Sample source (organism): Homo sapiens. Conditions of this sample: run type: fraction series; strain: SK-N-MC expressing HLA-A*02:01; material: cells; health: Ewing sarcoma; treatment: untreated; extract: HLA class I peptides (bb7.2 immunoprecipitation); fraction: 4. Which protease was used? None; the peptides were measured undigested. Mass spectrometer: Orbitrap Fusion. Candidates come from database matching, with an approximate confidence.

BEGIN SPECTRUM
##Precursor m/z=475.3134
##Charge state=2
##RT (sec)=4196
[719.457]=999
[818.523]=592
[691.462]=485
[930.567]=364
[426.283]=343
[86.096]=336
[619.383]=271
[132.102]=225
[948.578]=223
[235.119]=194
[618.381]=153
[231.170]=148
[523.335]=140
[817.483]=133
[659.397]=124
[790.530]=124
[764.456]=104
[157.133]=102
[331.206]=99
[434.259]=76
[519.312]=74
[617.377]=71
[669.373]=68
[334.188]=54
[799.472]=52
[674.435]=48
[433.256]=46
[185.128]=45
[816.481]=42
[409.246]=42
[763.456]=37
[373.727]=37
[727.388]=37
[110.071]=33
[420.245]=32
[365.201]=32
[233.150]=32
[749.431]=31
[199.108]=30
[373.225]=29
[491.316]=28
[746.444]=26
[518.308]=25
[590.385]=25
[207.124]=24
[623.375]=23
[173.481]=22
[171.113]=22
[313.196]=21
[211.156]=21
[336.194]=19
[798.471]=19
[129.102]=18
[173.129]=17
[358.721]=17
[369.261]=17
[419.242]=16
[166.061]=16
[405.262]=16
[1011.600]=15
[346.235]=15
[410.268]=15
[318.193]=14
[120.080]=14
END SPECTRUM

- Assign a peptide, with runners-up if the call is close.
  RVIGPPVVL [very strong, 99%]

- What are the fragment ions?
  {"132.102": "y1", "231.170": "y2", "369.261": "b3", "426.283": "b4", "523.335": "b5", "719.457": "b7", "818.523": "b8", "691.462": "a7", "790.530": "a8", "171.113": "int. IG", "86.096": "imm L/I"}

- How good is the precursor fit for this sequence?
  We calculate m/z 475.3133, so the error is +0.2 ppm.

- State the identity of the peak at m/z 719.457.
  m/z 719.457 = b7; the first 7 residues (RVIGPPV), charge 1+.